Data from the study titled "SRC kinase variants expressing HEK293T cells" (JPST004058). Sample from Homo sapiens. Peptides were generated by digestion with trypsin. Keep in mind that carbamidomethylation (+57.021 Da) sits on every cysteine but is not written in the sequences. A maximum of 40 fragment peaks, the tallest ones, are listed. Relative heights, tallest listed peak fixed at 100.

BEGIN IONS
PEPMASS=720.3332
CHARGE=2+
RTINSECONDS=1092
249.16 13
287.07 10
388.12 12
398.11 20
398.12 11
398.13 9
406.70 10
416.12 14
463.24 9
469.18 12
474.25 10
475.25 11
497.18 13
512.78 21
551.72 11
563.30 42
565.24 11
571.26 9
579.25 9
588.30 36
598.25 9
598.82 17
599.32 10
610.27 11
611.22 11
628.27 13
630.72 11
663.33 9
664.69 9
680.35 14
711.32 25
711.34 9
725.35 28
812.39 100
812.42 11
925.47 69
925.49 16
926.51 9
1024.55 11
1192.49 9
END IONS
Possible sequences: {"Y[Phospho]ATVISHNPETK": 0.99}
Mods: phosphorylation on Y1; Calculated mass: 1438.6494 Da; Error: +1.7 ppm; Intensity explained: 70%; Bond coverage: 9 of 11; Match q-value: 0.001; Protein match: Large ribosomal subunit protein uL2 (RPL8, P62917); Organism: Homo sapiens; Cleavage: one end was not made by the enzyme
Explained peaks:
  812.39 y7
  925.47 y8
  563.30 y10++
  588.30 y5
  725.35 y6
  711.32 precursor-H2O++
  512.78 y9++
  398.11 b3-H2O
  598.82 y11++
  416.12 b3
  628.27 b5
  497.18 b4-H2O
  388.12 a3
  1024.55 y9
  610.27 b5-H2O
  406.70 y7++
  474.25 y4
  287.07 a2
  463.24 y8++
  1192.49 b10
  571.26 y5-NH3